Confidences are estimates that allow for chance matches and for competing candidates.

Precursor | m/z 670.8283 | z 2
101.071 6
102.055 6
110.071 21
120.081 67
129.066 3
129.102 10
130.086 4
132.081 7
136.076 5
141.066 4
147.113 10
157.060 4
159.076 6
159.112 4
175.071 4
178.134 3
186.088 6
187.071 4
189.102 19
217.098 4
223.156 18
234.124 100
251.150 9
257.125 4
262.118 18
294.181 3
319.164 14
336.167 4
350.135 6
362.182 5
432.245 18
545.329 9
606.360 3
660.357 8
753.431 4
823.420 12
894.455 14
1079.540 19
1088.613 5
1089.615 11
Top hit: [+57.0215]-GFGQAYDILGDK
Certainty: 65%
Precursor neutral mass: 1339.642 Da
Marked peaks:
Q immonium	101.071
F immonium	120.081
y1-H2O+	129.102
y1-NH3+	130.086
Y immonium	136.076
y1+	147.113
internal-GQ	186.088
a2+	234.124
internal-GQA	257.125
b2+	262.118
y3+	319.164
internal-AYD	350.135
y4+	432.245
y5+	545.329
y6+	660.357
y7+	823.420
y8+	894.455
y10+	1079.540

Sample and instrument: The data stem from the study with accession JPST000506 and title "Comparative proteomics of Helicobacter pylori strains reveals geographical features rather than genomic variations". Conditions of this sample: organism: Helicobacter pylori. Enzymatic digestion was performed using trypsin.